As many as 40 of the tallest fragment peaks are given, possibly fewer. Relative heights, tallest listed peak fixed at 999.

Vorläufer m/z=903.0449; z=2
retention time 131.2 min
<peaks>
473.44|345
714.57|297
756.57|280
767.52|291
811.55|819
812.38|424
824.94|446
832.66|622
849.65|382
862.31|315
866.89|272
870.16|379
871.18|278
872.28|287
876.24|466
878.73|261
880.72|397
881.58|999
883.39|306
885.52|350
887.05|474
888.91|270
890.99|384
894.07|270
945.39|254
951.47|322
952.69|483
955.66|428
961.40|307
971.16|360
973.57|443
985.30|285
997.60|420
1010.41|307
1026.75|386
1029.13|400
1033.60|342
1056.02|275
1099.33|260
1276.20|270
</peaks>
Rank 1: [+229.1629]-VIDTTTLPVYPK[+229.1629], fairly high
Mods: a TMT 6/10/11-plex tag on the N-terminus and a TMT 6/10/11-plex tag on K12
Chemical formula: C79[13C]8H143N15[15N]2O23
Calculated mass: 1804.0752 Da
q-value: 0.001
Order not shown by the fragments: V1-T6, P8-Y10, P11-K12
Peak annotations: 473.44 (y2), 832.66 (y5), 894.07 (prec-H2O^2), 945.39 (y6), 955.66 (b7-H2O), 973.57 (b7)

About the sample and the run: Sampled organism(s): Homo sapiens. Digestion enzyme: trypsin. Fragment spectra were generated by CID and measured on Orbitrap Fusion. Fragment m/z values are accurate only to about 0.5.